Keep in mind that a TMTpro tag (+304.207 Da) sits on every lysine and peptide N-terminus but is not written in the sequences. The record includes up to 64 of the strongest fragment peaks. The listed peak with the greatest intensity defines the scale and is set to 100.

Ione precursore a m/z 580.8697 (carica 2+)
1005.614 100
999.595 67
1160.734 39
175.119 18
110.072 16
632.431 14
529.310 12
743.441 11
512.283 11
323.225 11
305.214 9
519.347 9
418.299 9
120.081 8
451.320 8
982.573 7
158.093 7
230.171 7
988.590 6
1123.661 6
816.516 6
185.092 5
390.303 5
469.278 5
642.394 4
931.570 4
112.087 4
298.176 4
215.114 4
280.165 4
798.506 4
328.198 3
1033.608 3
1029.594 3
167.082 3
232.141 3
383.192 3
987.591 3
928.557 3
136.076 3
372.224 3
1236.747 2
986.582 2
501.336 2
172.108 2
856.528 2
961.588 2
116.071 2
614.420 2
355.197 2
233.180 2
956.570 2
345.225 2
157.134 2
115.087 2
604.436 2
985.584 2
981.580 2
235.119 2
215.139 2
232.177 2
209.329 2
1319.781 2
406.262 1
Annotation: {"112.087": "imm. R-NH3", "158.093": "y1-NH3", "175.119": "y1", "215.114": "y2-NH3", "232.141": "y2", "280.165": "internal-LPS-H2O", "298.176": "internal-LPS", "305.214": "cleaved tag", "328.198": "y3-NH3", "345.225": "y3", "355.197": "internal-PSIG", "372.224": "y7^2", "390.303": "a1", "418.299": "b1", "501.336": "b2-H2O", "512.283": "y5-NH3", "519.347": "b2", "529.310": "y5", "604.436": "a3", "614.420": "b3-H2O", "632.431": "b3", "642.394": "y6", "743.441": "y7", "798.506": "b5-H2O", "816.516": "b5", "1160.734": "parent"}
Peptide: ITLPSIGR
P(correct): 99%
Elemental formula: C46[13C]7H94N12[15N]2O14
Calculated monoisotopic mass: 1159.7249 Da
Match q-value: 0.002
Precursor neutral mass: 1159.725 Da

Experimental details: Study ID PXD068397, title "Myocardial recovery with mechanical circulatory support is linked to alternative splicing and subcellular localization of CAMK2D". The sample was prepared from Homo sapiens. The protein sample was treated with trypsin for digestion. The instrument in this experiment was Q Exactive HF-X. These are deconvoluted peaks, so an ion of higher charge, the precursor included, can appear at its 1+ m/z.